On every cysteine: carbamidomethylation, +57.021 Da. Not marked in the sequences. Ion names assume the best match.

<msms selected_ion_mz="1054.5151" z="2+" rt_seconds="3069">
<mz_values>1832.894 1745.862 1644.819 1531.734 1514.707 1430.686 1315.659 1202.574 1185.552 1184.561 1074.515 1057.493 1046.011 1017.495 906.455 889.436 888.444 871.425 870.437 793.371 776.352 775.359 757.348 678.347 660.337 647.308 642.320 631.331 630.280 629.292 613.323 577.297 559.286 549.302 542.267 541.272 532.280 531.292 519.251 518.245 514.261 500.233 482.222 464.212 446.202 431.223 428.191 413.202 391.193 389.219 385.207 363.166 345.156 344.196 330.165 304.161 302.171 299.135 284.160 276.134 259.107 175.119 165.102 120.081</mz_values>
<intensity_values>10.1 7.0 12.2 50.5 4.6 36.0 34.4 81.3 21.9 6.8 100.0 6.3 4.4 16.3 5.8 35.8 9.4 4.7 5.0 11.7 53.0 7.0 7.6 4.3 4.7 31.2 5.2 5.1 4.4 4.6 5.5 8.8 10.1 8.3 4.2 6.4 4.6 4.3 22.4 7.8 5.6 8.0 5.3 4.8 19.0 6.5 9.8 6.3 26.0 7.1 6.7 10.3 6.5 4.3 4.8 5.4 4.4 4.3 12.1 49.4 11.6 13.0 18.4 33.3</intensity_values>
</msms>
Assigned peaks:
175.12,y1 +R
304.16,y2 +E
391.19,y3 +S
519.25,y4 +Q
647.31,y5 +Q
776.35,y6 +E
889.44,y7 +I
1017.50,y8 +Q
1074.52,y9 +G
1202.57,y10 +Q
1315.66,y11 +I
1430.69,y12 +D
1531.73,y13 +T
1644.82,y14 +L
1745.86,y15 +T
1832.89,y16 +S
276.13,b2 +FQ
363.17,b3 +S
464.21,b4 +T
577.30,b5 +L
678.35,b6 +T
793.37,b7 +D
906.46,b8 +I
630.28,y5-NH3
871.43,y7-H2O
1057.49,y9-NH3
1184.56,y10-H2O
1185.55,y10-NH3
1514.71,y13-NH3
259.11,b2-NH3
345.16,b3-H2O
446.20,b4-H2O
559.29,b5-H2O
660.34,b6-H2O
775.36,b7-H2O
888.44,b8-H2O
549.30,a5
284.16,int(STL-H2O)
302.17,int(STL)
330.17,int(LTD)
120.08,Imm-F
Sequence: FQSTLTDIQGQIEQQSER
Confidence: very high
Molecular formula: C88H142N26O34
Theoretical neutral mass: 2107.0182 Da
Bond coverage: 16 of 17
Protein match: Beta-taxilin (TXLNB, Q8N3L3)
Protein positions: 250-267
Protein's organism: Homo sapiens
Neutral mass: 2107.016 Da
Order not fixed by the main ion series: F1-Q2

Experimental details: The biological material was derived from Homo sapiens. Ions fragmented via HCD.